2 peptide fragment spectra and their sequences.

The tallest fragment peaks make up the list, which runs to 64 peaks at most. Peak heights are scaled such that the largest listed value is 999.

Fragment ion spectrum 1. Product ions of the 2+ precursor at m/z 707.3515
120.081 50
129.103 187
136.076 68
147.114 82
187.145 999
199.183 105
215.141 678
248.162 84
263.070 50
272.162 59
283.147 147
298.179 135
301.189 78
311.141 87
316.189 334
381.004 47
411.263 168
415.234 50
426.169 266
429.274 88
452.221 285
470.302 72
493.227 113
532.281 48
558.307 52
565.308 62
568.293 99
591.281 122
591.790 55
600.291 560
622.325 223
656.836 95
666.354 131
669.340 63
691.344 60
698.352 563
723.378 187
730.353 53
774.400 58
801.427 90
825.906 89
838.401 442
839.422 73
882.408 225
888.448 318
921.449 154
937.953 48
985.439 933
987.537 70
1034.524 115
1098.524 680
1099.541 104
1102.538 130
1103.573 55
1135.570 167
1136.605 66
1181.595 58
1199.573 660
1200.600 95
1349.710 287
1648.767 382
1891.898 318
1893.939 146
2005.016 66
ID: TLTLM[Oxidation]DTGIGM[Oxidation]TK (99%)
Explained peaks: a2 187.145 | y9 985.439 | y10 1098.524 | b2 215.141 | y11 1199.573 | p-H2O++ 698.352 | y11++ 600.291 | y8 838.401 | b3 316.189 | y4 452.221 | y6 622.325 | y1-H2O 129.103 | y7 723.378 | b4-H2O 411.263 | y11-CH4SO 1135.570 | b3-H2O 298.179 | y11-H2O++ 591.281 | y10-CH4SO 1034.524 | y9++ 493.227 | y11-CH4SO++ 568.293 | y12++ 656.836 | b4 429.274 | y2 248.162 | y1 147.114 | y5 565.308 | b6 691.344 | TGI internal 272.162 | y8-CH4SO 774.400 | M[Oxidation]D internal 263.070

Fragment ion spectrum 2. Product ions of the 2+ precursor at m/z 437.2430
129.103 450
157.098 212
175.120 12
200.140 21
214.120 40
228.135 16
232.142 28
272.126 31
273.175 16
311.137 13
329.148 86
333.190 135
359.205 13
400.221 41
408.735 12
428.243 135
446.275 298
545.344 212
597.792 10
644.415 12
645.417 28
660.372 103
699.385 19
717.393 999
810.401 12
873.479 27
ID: GVGDVITGR (99%)
Explained peaks: y7 717.393 | a2 129.103 | y4 446.275 | b2 157.098 | y5 545.344 | y3 333.190 | p-H2O++ 428.243 | y6 660.372 | b4 329.148 | y8-NH3++ 400.221 | b3 214.120 | VGD internal 272.126 | y2 232.142 | p 873.479 | y7-H2O 699.385 | y5++ 273.175 | b4-H2O 311.137 | y8++ 408.735 | y1 175.120

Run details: Material from Diplonema papillatum was analysed. The protease here was trypsin. The mass spectrometer was LTQ Orbitrap Elite. Multiply charged fragments may be listed at their singly charged m/z, since the data were charge-deconvoluted.